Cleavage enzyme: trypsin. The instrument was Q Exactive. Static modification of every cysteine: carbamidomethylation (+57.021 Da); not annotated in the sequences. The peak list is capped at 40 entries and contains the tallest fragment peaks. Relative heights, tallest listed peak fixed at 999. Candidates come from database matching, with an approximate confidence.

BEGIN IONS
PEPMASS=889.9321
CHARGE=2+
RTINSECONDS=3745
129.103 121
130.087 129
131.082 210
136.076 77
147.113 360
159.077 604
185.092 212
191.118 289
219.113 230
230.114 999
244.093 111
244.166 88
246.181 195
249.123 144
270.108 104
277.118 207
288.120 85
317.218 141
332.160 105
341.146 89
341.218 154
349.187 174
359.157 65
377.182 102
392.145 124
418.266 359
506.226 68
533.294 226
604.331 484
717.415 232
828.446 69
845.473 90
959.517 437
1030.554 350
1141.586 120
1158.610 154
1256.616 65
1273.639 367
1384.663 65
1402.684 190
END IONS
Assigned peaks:
y(1)	147.113
y(2)	246.181
y(3)	317.218
y(4)	418.266
y(5)	533.294
y(6)	604.331
y(7)	717.415
y(8)	845.473
y(9)	959.517
y(10)	1030.554
y(11)	1158.610
y(12)	1273.639
y(13)	1402.684
b(2)	159.077
b(3)	230.114
b(4)	377.182
b(5)	506.226
y(1)-H2O	129.103
y(1)-NH3	130.087
y(8)-NH3	828.446
y(11)-NH3	1141.586
y(12)-NH3	1256.616
y(13)-H2O	1384.663
a(2)	131.082
a(4)	349.187
internal AF-CO	191.118
internal AF	219.113
internal DQ	244.093
internal FE-CO	249.123
internal ADT-H2O	270.108
internal FE	277.118
internal ADT	288.120
internal ADTA	359.157
internal FED	392.145
First choice: SAAFEDQANQIADTAVK [high]
Modified residues: none
Chemical formula: C75H119N21O29
Precursor error: +0.8 ppm